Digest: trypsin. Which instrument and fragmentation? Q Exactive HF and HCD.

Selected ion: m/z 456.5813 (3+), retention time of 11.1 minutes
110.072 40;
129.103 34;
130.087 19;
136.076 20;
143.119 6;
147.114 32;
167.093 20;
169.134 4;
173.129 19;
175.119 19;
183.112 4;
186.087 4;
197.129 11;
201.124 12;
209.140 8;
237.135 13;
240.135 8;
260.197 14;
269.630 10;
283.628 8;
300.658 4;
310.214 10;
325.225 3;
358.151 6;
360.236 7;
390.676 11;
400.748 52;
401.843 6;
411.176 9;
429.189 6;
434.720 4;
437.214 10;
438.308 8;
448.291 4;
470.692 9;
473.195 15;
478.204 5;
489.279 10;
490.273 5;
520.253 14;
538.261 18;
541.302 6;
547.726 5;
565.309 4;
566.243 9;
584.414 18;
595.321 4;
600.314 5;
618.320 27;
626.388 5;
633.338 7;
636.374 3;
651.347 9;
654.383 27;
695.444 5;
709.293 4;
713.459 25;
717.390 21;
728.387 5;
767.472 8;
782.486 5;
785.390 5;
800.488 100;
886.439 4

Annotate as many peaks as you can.
175.119  y1 +R
360.236  y3 +GK
489.279  y4 +E
618.320  y5 +E
717.390  y6 +V
237.135  b2 +HV
437.214  b4 +AE
538.261  b5 +T
651.347  b6 +I
600.314  y5-H2O
300.658  y5-H2O^2
520.253  b5-H2O
633.338  b6-H2O
209.140  a2
110.072  H immonium

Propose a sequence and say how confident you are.
HVAETIVEEGKR
ID confidence: 0.99

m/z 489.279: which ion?
It is y4 at m/z 489.279: the last 4 residues (EGKR), charge 1+.

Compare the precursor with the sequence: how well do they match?
Using the theoretical m/z of 456.5808, one obtains an error of +1.2 ppm.

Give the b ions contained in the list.
b2, b4, b5 and b6.